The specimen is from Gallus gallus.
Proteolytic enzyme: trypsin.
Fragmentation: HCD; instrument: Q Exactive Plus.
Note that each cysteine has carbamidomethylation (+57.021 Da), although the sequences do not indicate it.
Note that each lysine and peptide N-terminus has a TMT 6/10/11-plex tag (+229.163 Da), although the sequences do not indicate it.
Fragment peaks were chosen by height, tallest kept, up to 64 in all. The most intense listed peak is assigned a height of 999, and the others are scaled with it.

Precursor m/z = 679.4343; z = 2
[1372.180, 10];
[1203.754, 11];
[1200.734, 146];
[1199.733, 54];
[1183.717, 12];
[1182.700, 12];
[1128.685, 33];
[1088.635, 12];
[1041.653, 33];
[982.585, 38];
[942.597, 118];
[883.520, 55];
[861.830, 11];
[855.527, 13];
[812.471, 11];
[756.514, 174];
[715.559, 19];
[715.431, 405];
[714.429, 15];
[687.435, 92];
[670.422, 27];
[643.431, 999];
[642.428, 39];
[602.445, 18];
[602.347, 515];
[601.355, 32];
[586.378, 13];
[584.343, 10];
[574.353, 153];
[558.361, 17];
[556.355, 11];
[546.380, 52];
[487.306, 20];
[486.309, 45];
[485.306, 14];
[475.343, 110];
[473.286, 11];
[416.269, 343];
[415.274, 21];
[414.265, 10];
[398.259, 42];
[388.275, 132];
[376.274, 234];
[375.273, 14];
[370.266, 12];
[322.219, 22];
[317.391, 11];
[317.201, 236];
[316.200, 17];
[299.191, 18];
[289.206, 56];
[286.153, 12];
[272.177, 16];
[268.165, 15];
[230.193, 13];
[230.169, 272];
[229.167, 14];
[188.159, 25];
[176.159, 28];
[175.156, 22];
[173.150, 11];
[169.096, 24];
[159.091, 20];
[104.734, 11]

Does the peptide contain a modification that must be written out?
No modification to report.

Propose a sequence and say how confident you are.
SVWLPAVK
Confidence: 99%

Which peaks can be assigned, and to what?
643.431 [y4], 602.347 [b3], 715.431 [b4], 416.269 [b2], 230.169 [intact tag], 317.201 [b1], 376.274 [y1], 756.514 [y5], 574.353 [a3], 388.275 [a2], 942.597 [y6], 475.343 [y2], 687.435 [a4], 289.206 [a1], 883.520 [b6], 546.380 [y3], 398.259 [b2-H2O], 982.585 [b7], 1041.653 [y7], 670.422 [precursor-H2O^2], 169.096 [internal PA], 322.219 [y4^2], 159.091 [immonium W], 268.165 [internal PAV], 855.527 [a6], 286.153 [internal VW], 584.343 [b3-H2O]

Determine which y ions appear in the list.
y1, y2, y3, y4, y5, y6 and y7.

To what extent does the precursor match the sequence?
Against the calculated m/z of 679.4340, the error is +0.4 ppm.

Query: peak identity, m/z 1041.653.
Ion y7 is the peak at m/z 1041.653: the last 7 residues (VWLPAVK), charge 1+.